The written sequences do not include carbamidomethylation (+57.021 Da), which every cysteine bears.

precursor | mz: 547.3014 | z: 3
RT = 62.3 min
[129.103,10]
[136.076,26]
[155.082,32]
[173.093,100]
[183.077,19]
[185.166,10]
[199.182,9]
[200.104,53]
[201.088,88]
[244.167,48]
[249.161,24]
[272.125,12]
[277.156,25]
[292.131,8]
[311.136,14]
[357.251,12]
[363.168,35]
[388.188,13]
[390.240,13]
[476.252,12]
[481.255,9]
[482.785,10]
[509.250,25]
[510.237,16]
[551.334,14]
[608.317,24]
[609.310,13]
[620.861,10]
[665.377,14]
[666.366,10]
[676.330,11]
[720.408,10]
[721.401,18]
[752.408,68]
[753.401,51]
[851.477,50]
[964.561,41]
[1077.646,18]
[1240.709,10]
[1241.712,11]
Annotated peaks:
| m/z | ion |
|---|---|
| 129.103 | y1-H2O |
| 136.076 | imm(Y) |
| 173.093 | a2 |
| 183.077 | b2-H2O |
| 200.104 | internal-AQ |
| 201.088 | b2 |
| 244.167 | y2 |
| 249.161 | internal-YL-CO |
| 272.125 | b3 |
| 277.156 | internal-YL |
| 292.131 | internal-QY |
| 357.251 | y3 |
| 363.168 | internal-AQY |
| 390.240 | internal-YLL |
| 476.252 | internal-AQYL |
| 482.785 | y9 2+ |
| 551.334 | y5 |
| 620.861 | y11 2+ |
| 665.377 | y6 |
| 676.330 | b6 |
| 720.408 | y13 2+ |
| 752.408 | y7 |
| 851.477 | y8 |
| 964.561 | y9 |
| 1077.646 | y10 |
| 1240.709 | y11 |
| 1241.712 | y11 isotope |
ID: AEAQYLLVSNGHLPK
Reliability: 99%
Alternative assignments: n/a
Mods: none | Elemental formula: C74H118N20O22 | Backbone bonds with an ion: 11 of 14 | From protein: Leucine-rich repeats and immunoglobulin-like domains protein 1 (LRIG1, Q96JA1) | Observed mass: 1638.882 Da | Residues the ladder does not order: A1-E2, G11-H12, P14-K15

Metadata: The analysed material came from Homo sapiens. Protein digestion was performed with trypsin. How were the ions fragmented? By HCD.